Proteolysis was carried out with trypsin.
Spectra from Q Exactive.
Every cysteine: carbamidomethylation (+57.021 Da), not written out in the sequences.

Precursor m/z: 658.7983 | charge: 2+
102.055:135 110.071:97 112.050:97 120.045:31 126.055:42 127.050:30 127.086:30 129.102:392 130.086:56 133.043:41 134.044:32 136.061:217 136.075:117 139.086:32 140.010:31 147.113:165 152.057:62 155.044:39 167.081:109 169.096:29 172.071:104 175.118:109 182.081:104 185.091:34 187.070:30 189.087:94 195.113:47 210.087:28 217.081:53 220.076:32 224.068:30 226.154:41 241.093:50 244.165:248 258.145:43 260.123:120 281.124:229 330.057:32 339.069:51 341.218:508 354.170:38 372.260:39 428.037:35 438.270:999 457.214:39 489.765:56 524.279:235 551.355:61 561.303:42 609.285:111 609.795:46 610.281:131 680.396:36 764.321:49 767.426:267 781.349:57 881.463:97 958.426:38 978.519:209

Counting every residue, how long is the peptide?
12 residues long.

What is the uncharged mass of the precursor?
Subtract 1.00728 from the m/z and multiply the result by 2: 1315.582 Da.

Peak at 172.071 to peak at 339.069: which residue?
Subtraction gives 166.998, which matches the residue mass of serine (S) with phosphorylation (166.998).

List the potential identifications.
GNS[Phospho]PNSELPPPK
Estimated probability: 99%
Next best: none in contention

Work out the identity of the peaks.
147.113 y1
244.165 y2
341.218 y3
438.270 y4
551.355 y5
680.396 y6
767.426 y7
881.463 y8
978.519 y9
489.765 y9²⁺
172.071 b2
339.069 b3
129.102 y1-H2O
130.086 y1-NH3
226.154 y2-H2O
524.279 y10-H3PO4²⁺
155.044 b2-NH3
241.093 b3-H3PO4
781.349 b8-H3PO4
189.087 SE-CO internal
195.113 PP internal
217.081 SE internal
102.055 E immonium

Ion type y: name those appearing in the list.
y1, y2, y3, y4, y5, y6, y7, y8 and y9.